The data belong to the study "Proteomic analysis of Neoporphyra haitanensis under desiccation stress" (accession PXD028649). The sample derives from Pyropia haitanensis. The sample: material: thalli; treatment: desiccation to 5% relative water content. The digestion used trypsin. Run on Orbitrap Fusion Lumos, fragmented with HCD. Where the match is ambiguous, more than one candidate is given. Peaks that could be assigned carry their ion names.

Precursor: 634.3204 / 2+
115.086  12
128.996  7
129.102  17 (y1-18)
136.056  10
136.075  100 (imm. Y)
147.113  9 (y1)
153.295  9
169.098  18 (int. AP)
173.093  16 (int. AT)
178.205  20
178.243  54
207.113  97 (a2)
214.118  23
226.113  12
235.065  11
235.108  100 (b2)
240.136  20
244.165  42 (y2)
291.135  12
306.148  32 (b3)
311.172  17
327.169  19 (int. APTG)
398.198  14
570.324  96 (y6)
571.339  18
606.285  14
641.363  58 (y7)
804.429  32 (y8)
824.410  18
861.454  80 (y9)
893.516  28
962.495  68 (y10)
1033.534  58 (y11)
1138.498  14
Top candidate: YAATGYAPTGAPK
Probability: 99%
Modified residues: none
Mass error: +1.4 ppm
Share of listed intensity explained: 73%
Bond coverage: 8 of 12
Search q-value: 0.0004
From protein: Uncharacterized protein (I4F81_008268, A0ACC3C7K2)
Protein positions: 123-135
Order taken from the database: Y1-A2, P8-A11